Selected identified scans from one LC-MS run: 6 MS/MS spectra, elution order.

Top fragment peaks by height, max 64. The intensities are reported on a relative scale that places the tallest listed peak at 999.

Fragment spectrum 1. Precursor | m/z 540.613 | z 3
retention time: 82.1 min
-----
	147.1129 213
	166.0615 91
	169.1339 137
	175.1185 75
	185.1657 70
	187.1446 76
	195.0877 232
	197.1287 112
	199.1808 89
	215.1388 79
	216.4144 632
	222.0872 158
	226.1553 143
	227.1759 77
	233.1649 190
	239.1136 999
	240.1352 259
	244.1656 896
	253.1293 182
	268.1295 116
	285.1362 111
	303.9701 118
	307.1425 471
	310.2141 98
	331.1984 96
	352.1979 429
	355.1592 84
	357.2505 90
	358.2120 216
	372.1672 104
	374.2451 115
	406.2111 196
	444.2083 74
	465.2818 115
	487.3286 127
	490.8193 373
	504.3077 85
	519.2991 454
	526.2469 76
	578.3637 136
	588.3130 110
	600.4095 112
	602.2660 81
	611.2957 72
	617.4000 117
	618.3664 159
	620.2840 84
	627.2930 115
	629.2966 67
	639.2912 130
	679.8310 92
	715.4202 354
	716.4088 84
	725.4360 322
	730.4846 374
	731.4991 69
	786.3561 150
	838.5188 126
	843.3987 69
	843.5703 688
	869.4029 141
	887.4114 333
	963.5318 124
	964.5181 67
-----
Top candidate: EGVSFHFTPVLVC(cam)K, probability 99%
Monoisotopic mass: 1618.8177 Da; Protein's organism: Bos taurus
Annotated peaks:
-----
	147.1129 213 = y1
	166.0615 91 = unknown
	169.1339 137 = unknown
	175.1185 75 = unknown
	185.1657 70 = unknown
	187.1446 76 = unknown
	195.0877 232 = unknown
	197.1287 112 = unknown
	199.1808 89 = unknown
	215.1388 79 = unknown
	216.4144 632 = unknown
	222.0872 158 = unknown
	226.1553 143 = unknown
	227.1759 77 = unknown
	233.1649 190 = unknown
	239.1136 999 = unknown
	240.1352 259 = unknown
	244.1656 896 = unknown
	253.1293 182 = unknown
	268.1295 116 = b3-H2O
	285.1362 111 = unknown
	303.9701 118 = unknown
	307.1425 471 = y2
	310.2141 98 = int. PVL
	331.1984 96 = unknown
	352.1979 429 = unknown
	355.1592 84 = b4-H2O
	357.2505 90 = unknown
	358.2120 216 = y6^2+
	372.1672 104 = int. SFH
	374.2451 115 = unknown
	406.2111 196 = y3
	444.2083 74 = b8-H2O^2+
	465.2818 115 = unknown
	487.3286 127 = unknown
	490.8193 373 = unknown
	504.3077 85 = unknown
	519.2991 454 = y4
	526.2469 76 = unknown
	578.3637 136 = unknown
	588.3130 110 = unknown
	600.4095 112 = unknown
	602.2660 81 = unknown
	611.2957 72 = unknown
	617.4000 117 = unknown
	618.3664 159 = y5
	620.2840 84 = unknown
	627.2930 115 = unknown
	629.2966 67 = unknown
	639.2912 130 = b6-H2O
	679.8310 92 = unknown
	715.4202 354 = y6
	716.4088 84 = unknown
	725.4360 322 = unknown
	730.4846 374 = unknown
	731.4991 69 = unknown
	786.3561 150 = b7-H2O
	838.5188 126 = unknown
	843.3987 69 = unknown
	843.5703 688 = unknown
	869.4029 141 = unknown
	887.4114 333 = b8-H2O
	963.5318 124 = y8
	964.5181 67 = unknown
-----
Apparently also in the isolation window: THILLFLPK, 2+, precursor 541.34. Ions: 239.1136 b2, 244.1656 y2, 352.1979 b3, 357.2505 y3, 465.2818 b4, 578.3637 b5, 617.4000 y5, 725.4360 b6, 730.4846 y6, 838.5188 b7, 843.5703 y7

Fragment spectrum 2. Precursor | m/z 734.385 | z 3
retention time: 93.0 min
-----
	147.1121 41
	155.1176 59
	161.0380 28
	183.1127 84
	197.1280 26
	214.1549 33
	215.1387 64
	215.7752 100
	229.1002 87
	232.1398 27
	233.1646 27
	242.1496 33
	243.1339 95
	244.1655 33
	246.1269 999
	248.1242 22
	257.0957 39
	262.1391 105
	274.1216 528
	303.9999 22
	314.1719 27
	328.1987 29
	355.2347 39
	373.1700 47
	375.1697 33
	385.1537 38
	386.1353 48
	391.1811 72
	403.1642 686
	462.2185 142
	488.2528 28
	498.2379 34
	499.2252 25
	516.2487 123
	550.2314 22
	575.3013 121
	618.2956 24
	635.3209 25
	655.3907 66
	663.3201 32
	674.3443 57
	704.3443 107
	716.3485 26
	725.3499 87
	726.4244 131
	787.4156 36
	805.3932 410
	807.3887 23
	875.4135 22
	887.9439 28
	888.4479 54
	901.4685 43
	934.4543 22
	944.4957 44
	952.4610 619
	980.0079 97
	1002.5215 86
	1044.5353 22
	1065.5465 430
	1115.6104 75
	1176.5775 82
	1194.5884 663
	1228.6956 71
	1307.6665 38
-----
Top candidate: LEALDQWYREELPAAIGAR, probability 90%
Monoisotopic mass: 2200.1277 Da; Protein's organism: Bos taurus
Annotated peaks:
-----
	147.1121 41 = unknown
	155.1176 59 = unknown
	161.0380 28 = unknown
	183.1127 84 = unknown
	197.1280 26 = unknown
	214.1549 33 = unknown
	215.1387 64 = a2
	215.7752 100 = unknown
	229.1002 87 = unknown
	232.1398 27 = unknown
	233.1646 27 = unknown
	242.1496 33 = unknown
	243.1339 95 = b2
	244.1655 33 = unknown
	246.1269 999 = unknown
	248.1242 22 = unknown
	257.0957 39 = unknown
	262.1391 105 = unknown
	274.1216 528 = unknown
	303.9999 22 = unknown
	314.1719 27 = b3
	328.1987 29 = y7^2+
	355.2347 39 = unknown
	373.1700 47 = unknown
	375.1697 33 = unknown
	385.1537 38 = unknown
	386.1353 48 = unknown
	391.1811 72 = unknown
	403.1642 686 = unknown
	462.2185 142 = unknown
	488.2528 28 = unknown
	498.2379 34 = unknown
	499.2252 25 = unknown
	516.2487 123 = unknown
	550.2314 22 = unknown
	575.3013 121 = unknown
	618.2956 24 = unknown
	635.3209 25 = unknown
	655.3907 66 = y7
	663.3201 32 = unknown
	674.3443 57 = unknown
	704.3443 107 = unknown
	716.3485 26 = unknown
	725.3499 87 = unknown
	726.4244 131 = unknown
	787.4156 36 = unknown
	805.3932 410 = unknown
	807.3887 23 = unknown
	875.4135 22 = unknown
	887.9439 28 = y15^2+
	888.4479 54 = y15^2+ isotope
	901.4685 43 = unknown
	934.4543 22 = unknown
	944.4957 44 = y16^2+
	952.4610 619 = unknown
	980.0079 97 = y17^2+
	1002.5215 86 = unknown
	1044.5353 22 = y18^2+
	1065.5465 430 = unknown
	1115.6104 75 = unknown
	1176.5775 82 = unknown
	1194.5884 663 = unknown
	1228.6956 71 = unknown
	1307.6665 38 = unknown
-----
Apparently also in the isolation window: C(cam)LELFTELAEDK, 2+, precursor 734.36. Ions: 147.1121 y1, 262.1391 y2, 274.1216 b2, 391.1811 y3, 403.1642 b3, 462.2185 y4, 516.2487 b4, 575.3013 y5, 663.3201 b5, 704.3443 y6, 805.3932 y7, 952.4610 y8, 1065.5465 y9, 1194.5884 y10

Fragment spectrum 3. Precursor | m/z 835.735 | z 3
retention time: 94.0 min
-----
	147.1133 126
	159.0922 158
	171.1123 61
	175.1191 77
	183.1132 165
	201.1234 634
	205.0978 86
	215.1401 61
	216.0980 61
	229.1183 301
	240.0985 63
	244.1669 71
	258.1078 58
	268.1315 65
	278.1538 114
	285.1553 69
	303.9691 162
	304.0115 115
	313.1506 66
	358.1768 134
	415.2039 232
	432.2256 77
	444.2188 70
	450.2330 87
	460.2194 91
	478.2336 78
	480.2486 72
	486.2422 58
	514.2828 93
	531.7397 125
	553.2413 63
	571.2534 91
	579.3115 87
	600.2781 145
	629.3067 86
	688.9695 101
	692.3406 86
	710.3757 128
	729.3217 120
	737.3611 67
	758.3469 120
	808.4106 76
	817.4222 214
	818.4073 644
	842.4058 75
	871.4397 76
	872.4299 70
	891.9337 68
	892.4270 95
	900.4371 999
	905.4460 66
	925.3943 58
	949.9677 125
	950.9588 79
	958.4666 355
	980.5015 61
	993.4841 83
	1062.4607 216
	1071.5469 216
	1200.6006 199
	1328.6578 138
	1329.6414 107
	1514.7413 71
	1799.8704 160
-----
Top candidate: EVFGSSVPTSWQEISLEDVHMK, probability 99%
Monoisotopic mass: 2504.1893 Da
Annotated peaks:
-----
	147.1133 126 = y1
	159.0922 158 = immonium W
	171.1123 61 = unknown
	175.1191 77 = unknown
	183.1132 165 = unknown
	201.1234 634 = a2
	205.0978 86 = int. FG
	215.1401 61 = unknown
	216.0980 61 = unknown
	229.1183 301 = b2
	240.0985 63 = int. QE-H2O
	244.1669 71 = unknown
	258.1078 58 = int. QE
	268.1315 65 = unknown
	278.1538 114 = y2
	285.1553 69 = unknown
	303.9691 162 = unknown
	304.0115 115 = unknown
	313.1506 66 = unknown
	358.1768 134 = b3-H2O
	415.2039 232 = b4-H2O
	432.2256 77 = unknown
	444.2188 70 = unknown
	450.2330 87 = unknown
	460.2194 91 = unknown
	478.2336 78 = unknown
	480.2486 72 = unknown
	486.2422 58 = unknown
	514.2828 93 = y4
	531.7397 125 = unknown
	553.2413 63 = unknown
	571.2534 91 = unknown
	579.3115 87 = unknown
	600.2781 145 = int. PTSWQ
	629.3067 86 = y5
	688.9695 101 = unknown
	692.3406 86 = unknown
	710.3757 128 = unknown
	729.3217 120 = int. PTSWQE
	737.3611 67 = unknown
	758.3469 120 = y6
	808.4106 76 = unknown
	817.4222 214 = unknown
	818.4073 644 = unknown
	842.4058 75 = unknown
	871.4397 76 = y7
	872.4299 70 = unknown
	891.9337 68 = y15-NH3^2+
	892.4270 95 = unknown
	900.4371 999 = y15^2+
	905.4460 66 = unknown
	925.3943 58 = unknown
	949.9677 125 = y16^2+
	950.9588 79 = unknown
	958.4666 355 = y8
	980.5015 61 = unknown
	993.4841 83 = y17^2+
	1062.4607 216 = unknown
	1071.5469 216 = y9
	1200.6006 199 = y10
	1328.6578 138 = y11
	1329.6414 107 = unknown
	1514.7413 71 = y12
	1799.8704 160 = y15
-----

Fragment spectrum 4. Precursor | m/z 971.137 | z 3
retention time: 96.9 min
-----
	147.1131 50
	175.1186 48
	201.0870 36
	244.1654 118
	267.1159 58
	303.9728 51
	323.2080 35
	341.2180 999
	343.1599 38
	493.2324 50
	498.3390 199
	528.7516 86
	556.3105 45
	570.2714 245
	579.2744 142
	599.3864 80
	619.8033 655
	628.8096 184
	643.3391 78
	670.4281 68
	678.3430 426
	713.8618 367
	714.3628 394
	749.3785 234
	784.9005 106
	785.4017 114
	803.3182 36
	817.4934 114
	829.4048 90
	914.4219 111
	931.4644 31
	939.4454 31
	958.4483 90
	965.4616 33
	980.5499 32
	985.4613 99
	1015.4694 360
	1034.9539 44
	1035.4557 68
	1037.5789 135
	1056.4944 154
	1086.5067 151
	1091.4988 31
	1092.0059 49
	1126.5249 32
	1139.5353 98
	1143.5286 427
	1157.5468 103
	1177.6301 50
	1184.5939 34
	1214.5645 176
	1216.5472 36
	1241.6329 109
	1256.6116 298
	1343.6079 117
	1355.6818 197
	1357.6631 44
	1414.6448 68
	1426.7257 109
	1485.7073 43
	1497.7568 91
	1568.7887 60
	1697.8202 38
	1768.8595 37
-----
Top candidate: (ac)-SAEREVAEAATVVAAAEAGAGEDASSQPPK, probability 99%
Monoisotopic mass: 2910.3843 Da; Protein's organism: Bos taurus
Annotated peaks:
-----
	147.1131 50 = y1
	175.1186 48 = unknown
	201.0870 36 = b2
	244.1654 118 = y2
	267.1159 58 = unknown
	303.9728 51 = unknown
	323.2080 35 = y3-H2O
	341.2180 999 = y3
	343.1599 38 = int. AEAA
	493.2324 50 = b9^2+
	498.3390 199 = unknown
	528.7516 86 = b10^2+
	556.3105 45 = y5
	570.2714 245 = b11-H2O^2+
	579.2744 142 = b11^2+
	599.3864 80 = unknown
	619.8033 655 = b12-H2O^2+
	628.8096 184 = b12^2+
	643.3391 78 = y6
	670.4281 68 = unknown
	678.3430 426 = b13^2+
	713.8618 367 = b14^2+
	714.3628 394 = b14^2+ isotope
	749.3785 234 = b15^2+
	784.9005 106 = b16^2+
	785.4017 114 = b16^2+ isotope
	803.3182 36 = unknown
	817.4934 114 = unknown
	829.4048 90 = y8
	914.4219 111 = b8
	931.4644 31 = unknown
	939.4454 31 = unknown
	958.4483 90 = y9
	965.4616 33 = precursor-NH3^3+
	980.5499 32 = unknown
	985.4613 99 = b9
	1015.4694 360 = y10
	1034.9539 44 = unknown
	1035.4557 68 = unknown
	1037.5789 135 = unknown
	1056.4944 154 = b10
	1086.5067 151 = y11
	1091.4988 31 = unknown
	1092.0059 49 = unknown
	1126.5249 32 = b24-NH3^2+
	1139.5353 98 = b11-H2O
	1143.5286 427 = y12
	1157.5468 103 = b11
	1177.6301 50 = unknown
	1184.5939 34 = unknown
	1214.5645 176 = y13
	1216.5472 36 = unknown
	1241.6329 109 = unknown
	1256.6116 298 = b12
	1343.6079 117 = y14
	1355.6818 197 = b13
	1357.6631 44 = unknown
	1414.6448 68 = y15
	1426.7257 109 = b14
	1485.7073 43 = unknown
	1497.7568 91 = b15
	1568.7887 60 = b16
	1697.8202 38 = b17
	1768.8595 37 = b18
-----

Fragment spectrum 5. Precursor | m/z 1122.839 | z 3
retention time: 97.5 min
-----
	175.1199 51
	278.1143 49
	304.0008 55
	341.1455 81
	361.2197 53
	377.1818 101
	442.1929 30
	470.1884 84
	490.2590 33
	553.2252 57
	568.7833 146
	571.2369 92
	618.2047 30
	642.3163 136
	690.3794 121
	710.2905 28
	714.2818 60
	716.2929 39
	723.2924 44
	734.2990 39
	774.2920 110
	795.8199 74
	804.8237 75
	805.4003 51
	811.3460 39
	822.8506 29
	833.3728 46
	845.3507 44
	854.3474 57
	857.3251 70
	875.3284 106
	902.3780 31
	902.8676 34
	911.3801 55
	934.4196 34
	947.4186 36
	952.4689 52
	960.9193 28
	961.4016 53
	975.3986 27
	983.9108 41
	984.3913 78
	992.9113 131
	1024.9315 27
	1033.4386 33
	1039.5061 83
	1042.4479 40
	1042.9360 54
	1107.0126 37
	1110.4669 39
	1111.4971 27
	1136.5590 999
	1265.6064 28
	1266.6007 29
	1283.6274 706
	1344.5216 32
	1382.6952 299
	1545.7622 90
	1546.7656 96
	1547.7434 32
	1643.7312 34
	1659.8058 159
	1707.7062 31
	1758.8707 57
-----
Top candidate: GM(ox)HEM(ox)GVTPDQETYVNYVFPSFDSIESVR, probability 99%
Monoisotopic mass: 3365.4857 Da; Protein's organism: Bos taurus
Annotated peaks:
-----
	175.1199 51 = y1
	278.1143 49 = int. NY
	304.0008 55 = unknown
	341.1455 81 = int. PDQ
	361.2197 53 = y3
	377.1818 101 = int. YVN
	442.1929 30 = int. TPDQ
	470.1884 84 = int. PDQE
	490.2590 33 = y4
	553.2252 57 = unknown
	568.7833 146 = y10^2+
	571.2369 92 = int. PDQET
	618.2047 30 = b5
	642.3163 136 = y11^2+
	690.3794 121 = y6
	710.2905 28 = b7-CH4SO
	714.2818 60 = b13-H2O^2+
	716.2929 39 = unknown
	723.2924 44 = b13^2+
	734.2990 39 = int. PDQETY
	774.2920 110 = b7
	795.8199 74 = b14-H2O^2+
	804.8237 75 = b14^2+
	805.4003 51 = y7
	811.3460 39 = b8-CH4SO
	822.8506 29 = unknown
	833.3728 46 = unknown
	845.3507 44 = b15-H2O^2+
	854.3474 57 = b15^2+
	857.3251 70 = b8-H2O
	875.3284 106 = b8
	902.3780 31 = b16-H2O^2+
	902.8676 34 = b16-NH3^2+
	911.3801 55 = b16^2+
	934.4196 34 = unknown
	947.4186 36 = unknown
	952.4689 52 = y8
	960.9193 28 = unknown
	961.4016 53 = unknown
	975.3986 27 = unknown
	983.9108 41 = b17-H2O^2+
	984.3913 78 = b17-NH3^2+
	992.9113 131 = b17^2+
	1024.9315 27 = unknown
	1033.4386 33 = b18-H2O^2+
	1039.5061 83 = y9
	1042.4479 40 = b18^2+
	1042.9360 54 = unknown
	1107.0126 37 = unknown
	1110.4669 39 = unknown
	1111.4971 27 = unknown
	1136.5590 999 = y10
	1265.6064 28 = y11-H2O
	1266.6007 29 = y11-NH3
	1283.6274 706 = y11
	1344.5216 32 = b12
	1382.6952 299 = y12
	1545.7622 90 = y13
	1546.7656 96 = y13 isotope
	1547.7434 32 = unknown
	1643.7312 34 = unknown
	1659.8058 159 = y14
	1707.7062 31 = b15
	1758.8707 57 = y15
-----

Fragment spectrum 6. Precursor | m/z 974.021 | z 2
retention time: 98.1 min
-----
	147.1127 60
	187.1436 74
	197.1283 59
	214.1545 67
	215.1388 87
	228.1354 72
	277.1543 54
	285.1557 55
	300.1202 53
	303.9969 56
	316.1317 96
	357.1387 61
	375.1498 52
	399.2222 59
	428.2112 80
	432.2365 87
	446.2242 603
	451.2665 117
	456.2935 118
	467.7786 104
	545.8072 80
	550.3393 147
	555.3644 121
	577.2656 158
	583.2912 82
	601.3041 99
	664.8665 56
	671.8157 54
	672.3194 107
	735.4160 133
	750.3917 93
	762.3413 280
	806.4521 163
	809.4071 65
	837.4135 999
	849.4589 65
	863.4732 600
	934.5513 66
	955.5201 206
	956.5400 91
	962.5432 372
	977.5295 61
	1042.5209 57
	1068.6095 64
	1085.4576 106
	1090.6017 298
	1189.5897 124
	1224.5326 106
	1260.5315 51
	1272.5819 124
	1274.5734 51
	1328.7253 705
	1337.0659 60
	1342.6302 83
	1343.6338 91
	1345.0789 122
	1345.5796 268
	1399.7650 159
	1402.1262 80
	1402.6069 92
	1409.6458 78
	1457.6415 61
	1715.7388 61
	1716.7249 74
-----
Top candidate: TLTTMAPYLGIDDVPLAR, probability 90%
Monoisotopic mass: 1946.0183 Da; Protein's organism: Bos taurus
Annotated peaks:
-----
	147.1127 60 = unknown
	187.1436 74 = a2
	197.1283 59 = b2-H2O
	214.1545 67 = unknown
	215.1388 87 = b2
	228.1354 72 = unknown
	277.1543 54 = unknown
	285.1557 55 = unknown
	300.1202 53 = unknown
	303.9969 56 = unknown
	316.1317 96 = unknown
	357.1387 61 = unknown
	375.1498 52 = unknown
	399.2222 59 = b4-H2O
	428.2112 80 = unknown
	432.2365 87 = unknown
	446.2242 603 = unknown
	451.2665 117 = unknown
	456.2935 118 = y4
	467.7786 104 = unknown
	545.8072 80 = unknown
	550.3393 147 = unknown
	555.3644 121 = y5
	577.2656 158 = unknown
	583.2912 82 = unknown
	601.3041 99 = b6-H2O
	664.8665 56 = y12^2+
	671.8157 54 = unknown
	672.3194 107 = unknown
	735.4160 133 = unknown
	750.3917 93 = unknown
	762.3413 280 = unknown
	806.4521 163 = unknown
	809.4071 65 = unknown
	837.4135 999 = unknown
	849.4589 65 = unknown
	863.4732 600 = unknown
	934.5513 66 = unknown
	955.5201 206 = y9
	956.5400 91 = unknown
	962.5432 372 = unknown
	977.5295 61 = unknown
	1042.5209 57 = unknown
	1068.6095 64 = y10
	1085.4576 106 = unknown
	1090.6017 298 = unknown
	1189.5897 124 = unknown
	1224.5326 106 = unknown
	1260.5315 51 = unknown
	1272.5819 124 = unknown
	1274.5734 51 = unknown
	1328.7253 705 = y12
	1337.0659 60 = unknown
	1342.6302 83 = unknown
	1343.6338 91 = unknown
	1345.0789 122 = unknown
	1345.5796 268 = unknown
	1399.7650 159 = y13
	1402.1262 80 = unknown
	1402.6069 92 = unknown
	1409.6458 78 = unknown
	1457.6415 61 = unknown
	1715.7388 61 = unknown
	1716.7249 74 = unknown
-----

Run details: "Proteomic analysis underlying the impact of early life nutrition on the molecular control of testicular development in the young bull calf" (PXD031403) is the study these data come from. The sample was obtained from Bos taurus. Holstein bull calves were fed a high or moderate plane of nutrition for the first 12 weeks of life. Testes parenchyma proteomes were compared to see how early life nutrition affects testicular development. Sample details: material: testes parenchyma. Digestion was done with trypsin. Fragment spectra were generated by HCD and measured on Q Exactive.